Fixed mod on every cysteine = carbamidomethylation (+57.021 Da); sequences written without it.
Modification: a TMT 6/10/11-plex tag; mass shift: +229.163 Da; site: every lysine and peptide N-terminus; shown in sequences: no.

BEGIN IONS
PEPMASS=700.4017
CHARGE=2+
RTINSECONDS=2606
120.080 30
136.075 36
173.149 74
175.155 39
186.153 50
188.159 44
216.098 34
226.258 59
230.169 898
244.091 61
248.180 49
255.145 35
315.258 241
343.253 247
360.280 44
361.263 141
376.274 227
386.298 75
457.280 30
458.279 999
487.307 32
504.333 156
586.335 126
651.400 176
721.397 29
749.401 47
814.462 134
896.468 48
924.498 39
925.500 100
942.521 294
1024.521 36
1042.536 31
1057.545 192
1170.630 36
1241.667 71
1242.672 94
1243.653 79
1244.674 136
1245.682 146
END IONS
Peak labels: {"120.080": "imm F", "136.075": "imm Y", "216.098": "internal N(deam)Q-CO", "230.169": "tag ion", "244.091": "internal N(deam)Q", "315.258": "a1", "343.253": "b1", "376.274": "y1", "458.279": "b2", "487.307": "y2-NH3", "504.333": "y2", "586.335": "b3", "651.400": "y3", "749.401": "b4", "814.462": "y4", "896.468": "b5", "925.500": "y5-NH3", "942.521": "y5", "1024.521": "b6", "1057.545": "y6"}
Shortlist:
1) LN(deam)QYFQK, 99%
Calculated mass: 1398.7913 Da | Error: -1.7 ppm | Intensity explained: 76% | Protein match: ATP-dependent RNA helicase A (DHX9, Q08211) | Location: 185-191 | Observed mass: 1398.789 Da

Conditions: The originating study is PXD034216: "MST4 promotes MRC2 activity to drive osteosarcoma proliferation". Taxon: Homo sapiens. Experimental condition: strain: SaOS-2; material: osteosarcoma cells; tmt mix: MST4 overexpression and empty vector control, three replicates each. Digestion protease: trypsin. Instrument used: Orbitrap Fusion. Fragmentation used: HCD.